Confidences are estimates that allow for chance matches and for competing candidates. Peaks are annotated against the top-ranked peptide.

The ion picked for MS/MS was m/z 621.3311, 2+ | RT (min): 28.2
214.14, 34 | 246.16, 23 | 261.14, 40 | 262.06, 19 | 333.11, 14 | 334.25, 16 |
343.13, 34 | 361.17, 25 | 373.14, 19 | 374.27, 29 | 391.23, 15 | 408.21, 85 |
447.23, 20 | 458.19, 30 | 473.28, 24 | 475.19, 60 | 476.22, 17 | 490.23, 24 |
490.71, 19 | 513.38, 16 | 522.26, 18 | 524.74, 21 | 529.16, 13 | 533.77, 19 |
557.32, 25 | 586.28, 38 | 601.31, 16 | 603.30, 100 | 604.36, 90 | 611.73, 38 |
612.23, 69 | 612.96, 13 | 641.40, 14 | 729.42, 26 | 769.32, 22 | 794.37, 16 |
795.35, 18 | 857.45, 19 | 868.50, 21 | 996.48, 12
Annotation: 246.16 = y_2, 374.27 = y_3, 473.28 = y_4, 601.31 = y_5, 729.42 = y_6, 857.45 = y_7, 586.28 = y_10^2, 513.38 = b_5, 641.40 = b_6, 769.32 = b_7, 868.50 = b_8, 996.48 = b_9, 612.23 = precursor-18^2
Plausible peptides:
- ALEAQQQVQAR | very high
Calculated monoisotopic mass: 1240.6524 Da
Error: -3.8 ppm
Backbone bonds with an ion: 7 of 10
Protein match: RanBP2-type domain-containing protein (AB1Y20_000550, A0AB34K8V6)
Organism: Prymnesium parvum
Measured neutral mass: 1240.648 Da

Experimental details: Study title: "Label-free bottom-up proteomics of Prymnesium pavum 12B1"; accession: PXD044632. Species of origin: Prymnesium parvum. Sample conditions: strain: 12B1; material: lyophilized cell pellet; extract: tryptic peptides (urea/SDS lysate). For digestion, trypsin was used. The fragmentation method was CID, and the measurements were made on Orbitrap Fusion. MS2 resolution: low (0.5 m/z tolerance).